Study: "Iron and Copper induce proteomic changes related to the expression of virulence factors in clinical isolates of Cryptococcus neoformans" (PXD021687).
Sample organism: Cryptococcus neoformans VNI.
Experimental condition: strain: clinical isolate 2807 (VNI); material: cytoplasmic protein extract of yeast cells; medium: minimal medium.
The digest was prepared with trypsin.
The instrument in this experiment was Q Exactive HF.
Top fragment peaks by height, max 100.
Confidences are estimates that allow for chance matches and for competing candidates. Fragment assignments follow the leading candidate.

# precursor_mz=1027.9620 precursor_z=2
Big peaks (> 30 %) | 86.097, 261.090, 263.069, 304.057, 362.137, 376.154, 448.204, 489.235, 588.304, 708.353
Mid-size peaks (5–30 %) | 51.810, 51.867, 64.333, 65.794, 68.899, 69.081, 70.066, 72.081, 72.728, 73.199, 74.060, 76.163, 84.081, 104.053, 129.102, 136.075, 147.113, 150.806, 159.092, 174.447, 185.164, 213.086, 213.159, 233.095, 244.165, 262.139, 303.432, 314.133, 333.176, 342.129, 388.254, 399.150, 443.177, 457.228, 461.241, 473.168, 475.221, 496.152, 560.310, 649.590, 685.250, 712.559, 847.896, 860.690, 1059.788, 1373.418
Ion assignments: immonium P 70.066 | immonium V 72.081 | immonium T 74.060 | immonium K-17 84.081 | immonium L/I 86.097 | immonium M 104.053 | y1-18 129.102 | immonium Y 136.075 | y1 147.113 | int LV-28 185.164 | int PD 213.086 | int LV 213.159 | a2 233.095 | b2 261.090 | y2 262.139 | int TPD 314.133 | y3 333.176 | int PDE 342.129 | b3 362.137 | int PDEG 399.150 | int ETPD 443.177 | y4 448.204 | int PYDL 489.235 | int PYDLV 588.304 | b6-18 685.250 | y6 708.353
Possible identities:
1) METPDEGPYDLVFIDADK (prob. 90%)
Mods: none | Elemental formula: C91H135N19O33S | Precursor mass error: -4.7 ppm | Share of listed intensity explained: 63% | Bond coverage: 7 of 17 | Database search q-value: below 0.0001 | Source protein: O-methyltransferase (CNAG_04195, J9VR65)